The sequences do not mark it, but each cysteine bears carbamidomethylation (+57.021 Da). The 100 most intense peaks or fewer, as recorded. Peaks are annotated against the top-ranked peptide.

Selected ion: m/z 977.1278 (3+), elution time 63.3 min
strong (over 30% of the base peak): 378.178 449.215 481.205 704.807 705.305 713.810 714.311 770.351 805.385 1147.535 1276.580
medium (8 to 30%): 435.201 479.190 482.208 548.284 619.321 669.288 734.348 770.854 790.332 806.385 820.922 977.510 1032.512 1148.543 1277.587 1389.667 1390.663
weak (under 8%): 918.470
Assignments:
378.178 → y(3)
449.215 → y(4)
548.284 → y(5)
619.321 → y(6)
734.348 → y(7)
805.385 → y(8)
918.470 → y(9)
1032.512 → y(10)
1147.535 → y(11)
1276.580 → y(12)
1389.667 → y(13)
713.810 → b(14)++
770.351 → b(15)++
669.288 → b(13)-H2O++
704.807 → b(14)-H2O++
705.305 → b(14)-H2O++ 13C
714.311 → b(14)++ 13C
770.854 → b(15)++ 13C
806.385 → y(8) 13C
1148.543 → y(11) 13C
1277.587 → y(12) 13C
1390.663 → y(13) 13C
Interpretation: TPGAVNACHLSCSALLQ[+0.9840]DNIADAVACAK via the M+1 peak (confidence 0.90)
Modifications: deamidation on Q17
Chemical formula: C120H198N36O43S3
Theoretical neutral mass: 2927.3576 Da
Organism: Homo sapiens

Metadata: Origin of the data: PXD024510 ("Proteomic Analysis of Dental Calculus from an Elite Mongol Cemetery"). Origin (species): Homo sapiens. Recorded for this sample: material: dental calculus (archaeological); extract: SP3 protein extraction, trypsin digest. The digestion used trypsin. Instrument | Q Exactive.